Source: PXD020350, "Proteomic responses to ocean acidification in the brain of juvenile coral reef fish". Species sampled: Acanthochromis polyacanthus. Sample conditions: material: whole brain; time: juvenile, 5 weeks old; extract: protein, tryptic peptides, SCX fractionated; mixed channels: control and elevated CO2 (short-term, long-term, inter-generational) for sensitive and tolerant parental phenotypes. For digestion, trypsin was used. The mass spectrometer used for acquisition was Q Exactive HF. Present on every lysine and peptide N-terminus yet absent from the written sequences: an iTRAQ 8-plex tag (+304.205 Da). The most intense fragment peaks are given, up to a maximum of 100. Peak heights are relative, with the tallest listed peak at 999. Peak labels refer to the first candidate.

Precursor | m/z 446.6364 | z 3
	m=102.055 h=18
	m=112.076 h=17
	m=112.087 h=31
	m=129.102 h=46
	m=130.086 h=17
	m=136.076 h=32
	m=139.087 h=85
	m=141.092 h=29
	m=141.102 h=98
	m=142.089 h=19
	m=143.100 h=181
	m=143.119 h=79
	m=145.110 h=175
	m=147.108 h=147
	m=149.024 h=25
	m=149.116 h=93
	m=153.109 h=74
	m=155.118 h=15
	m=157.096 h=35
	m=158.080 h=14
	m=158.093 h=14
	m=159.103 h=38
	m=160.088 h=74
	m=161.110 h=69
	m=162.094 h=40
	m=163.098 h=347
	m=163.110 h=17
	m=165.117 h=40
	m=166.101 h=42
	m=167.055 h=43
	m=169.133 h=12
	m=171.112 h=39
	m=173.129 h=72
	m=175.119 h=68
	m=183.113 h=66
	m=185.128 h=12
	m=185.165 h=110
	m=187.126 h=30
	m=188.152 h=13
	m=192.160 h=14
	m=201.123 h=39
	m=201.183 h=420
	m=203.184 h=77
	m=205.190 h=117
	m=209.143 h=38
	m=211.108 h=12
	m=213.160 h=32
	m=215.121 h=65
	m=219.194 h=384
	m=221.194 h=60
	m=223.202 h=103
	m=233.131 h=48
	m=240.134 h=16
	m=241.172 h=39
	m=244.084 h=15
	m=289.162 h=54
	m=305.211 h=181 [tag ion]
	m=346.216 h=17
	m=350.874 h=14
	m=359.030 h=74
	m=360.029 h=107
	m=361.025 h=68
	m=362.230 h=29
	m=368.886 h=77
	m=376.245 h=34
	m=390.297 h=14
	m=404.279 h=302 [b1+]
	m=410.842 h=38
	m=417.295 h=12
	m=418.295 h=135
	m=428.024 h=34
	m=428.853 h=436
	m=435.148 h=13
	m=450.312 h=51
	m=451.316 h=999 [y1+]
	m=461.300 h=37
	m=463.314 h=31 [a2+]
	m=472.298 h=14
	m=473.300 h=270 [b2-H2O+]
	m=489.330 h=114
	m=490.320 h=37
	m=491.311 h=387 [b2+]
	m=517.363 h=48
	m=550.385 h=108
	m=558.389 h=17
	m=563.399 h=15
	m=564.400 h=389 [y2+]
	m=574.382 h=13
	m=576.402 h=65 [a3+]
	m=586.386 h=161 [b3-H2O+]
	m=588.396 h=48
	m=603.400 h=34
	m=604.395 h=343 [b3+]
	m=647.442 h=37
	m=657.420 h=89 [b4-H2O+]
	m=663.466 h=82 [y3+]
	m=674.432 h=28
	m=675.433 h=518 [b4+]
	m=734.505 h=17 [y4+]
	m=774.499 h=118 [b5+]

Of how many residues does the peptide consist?
7 amino acid residues.

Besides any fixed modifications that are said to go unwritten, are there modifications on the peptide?
Nope.

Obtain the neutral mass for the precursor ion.
Taking the proton mass 1.00728 off the m/z and then multiplying by 3 gives 1336.887 Da.

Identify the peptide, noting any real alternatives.
VSIAVIK, confident

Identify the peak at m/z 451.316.
Peak m/z 451.316 -> y1+: the last residue (K), charge 1+.

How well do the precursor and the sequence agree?
The computed m/z is 446.6374; the error is therefore -2.2 ppm.

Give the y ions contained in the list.
y1, y2, y3 and y4.